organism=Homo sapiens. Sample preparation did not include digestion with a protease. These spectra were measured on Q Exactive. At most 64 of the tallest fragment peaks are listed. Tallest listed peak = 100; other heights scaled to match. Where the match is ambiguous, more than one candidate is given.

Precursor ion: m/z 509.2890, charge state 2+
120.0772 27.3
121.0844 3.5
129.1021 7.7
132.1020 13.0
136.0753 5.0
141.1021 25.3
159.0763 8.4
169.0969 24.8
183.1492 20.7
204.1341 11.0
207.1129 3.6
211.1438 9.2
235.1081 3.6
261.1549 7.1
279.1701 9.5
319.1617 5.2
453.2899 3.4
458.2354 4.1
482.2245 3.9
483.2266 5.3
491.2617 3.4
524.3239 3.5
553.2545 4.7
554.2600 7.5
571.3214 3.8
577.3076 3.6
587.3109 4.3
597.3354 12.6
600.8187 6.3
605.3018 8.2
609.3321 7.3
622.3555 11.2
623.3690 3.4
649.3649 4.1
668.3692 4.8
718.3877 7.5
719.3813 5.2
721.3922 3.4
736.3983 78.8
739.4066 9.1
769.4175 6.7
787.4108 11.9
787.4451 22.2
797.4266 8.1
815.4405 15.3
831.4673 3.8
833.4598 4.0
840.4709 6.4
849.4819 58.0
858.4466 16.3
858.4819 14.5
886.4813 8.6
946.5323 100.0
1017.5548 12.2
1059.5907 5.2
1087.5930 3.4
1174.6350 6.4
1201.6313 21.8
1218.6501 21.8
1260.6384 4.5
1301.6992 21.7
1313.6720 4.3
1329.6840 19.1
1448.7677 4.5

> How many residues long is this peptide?
10 amino acid residues.

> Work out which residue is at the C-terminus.
That is leucine or isoleucine (L/I).

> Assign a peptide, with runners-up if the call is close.
APINKAGSFL
Match probability: 99%

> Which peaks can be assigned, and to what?
132.1020: y1 +L | 279.1701: y2 +F | 622.3555: y6 | 736.3983: y7 +N | 849.4819: y8 +I | 946.5323: y9 +P | 169.0969: b2 +AP | 524.3239: b5 +INK | 739.4066: b8 +AGS | 886.4813: b9 +F | 718.3877: y7-H2O | 831.4673: y8-H2O | 721.3922: b8-H2O | 141.1021: a2 | 858.4819: a9 | 183.1492: internal PI-CO | 207.1129: internal SF-CO | 211.1438: internal PI | 235.1081: internal SF

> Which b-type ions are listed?
b2, b5, b8 and b9.